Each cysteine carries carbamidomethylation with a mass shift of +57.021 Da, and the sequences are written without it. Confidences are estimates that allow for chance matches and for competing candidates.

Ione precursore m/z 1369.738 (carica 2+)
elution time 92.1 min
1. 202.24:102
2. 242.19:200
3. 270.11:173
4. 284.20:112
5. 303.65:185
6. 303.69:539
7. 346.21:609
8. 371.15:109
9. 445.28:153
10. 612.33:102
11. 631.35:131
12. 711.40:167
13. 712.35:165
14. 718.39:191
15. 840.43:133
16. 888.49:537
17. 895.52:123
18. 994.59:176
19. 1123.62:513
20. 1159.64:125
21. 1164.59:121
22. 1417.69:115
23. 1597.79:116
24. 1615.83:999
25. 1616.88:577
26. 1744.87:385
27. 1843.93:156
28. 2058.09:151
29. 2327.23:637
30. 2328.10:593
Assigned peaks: 346.21 [y4+], 445.28 [y5+], 631.35 [y6+], 718.39 [y7+], 888.49 [y9+], 1159.64 [y12+], 1615.83 [y17+], 1744.87 [y18+], 1843.93 [y19+], 2058.09 [y21+], 284.20 [b3+], 895.52 [b9+], 994.59 [b10+], 1123.62 [b11+], 242.19 [internal IK], 270.11 [internal PGD], 371.15 [internal PGDT]
Candidate peptides:
1. GLIKPGDTIVEPTSGNTGIGLSWVGAAK: probable
Molecular formula: C122H200N32O39
Explained intensity: 58%
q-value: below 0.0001
Source protein: Cysteine synthase (cysK, A0AAX1JZP6)
Residues: 60-87
Protein's organism: Streptococcus mutans
Observed mass: 2737.461 Da
Residues whose order the peaks leave open: G1-I3, K4-D7, T8-I9, P12-N16, T17-I19, G20-L21, G25-K28

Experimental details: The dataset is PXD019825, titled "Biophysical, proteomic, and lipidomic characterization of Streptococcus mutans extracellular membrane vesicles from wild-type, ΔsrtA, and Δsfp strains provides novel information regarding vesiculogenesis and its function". In terms of species, the sample is from Streptococcus mutans serotype C. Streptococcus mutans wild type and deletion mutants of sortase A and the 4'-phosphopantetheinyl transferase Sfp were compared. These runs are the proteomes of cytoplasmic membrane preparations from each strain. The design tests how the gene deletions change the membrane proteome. Experimental condition: material: cytoplasmic membrane; medium: Terleckyj defined medium; genotype: wild type. The peptides result from digestion with trypsin. Data acquired on Q Exactive HF.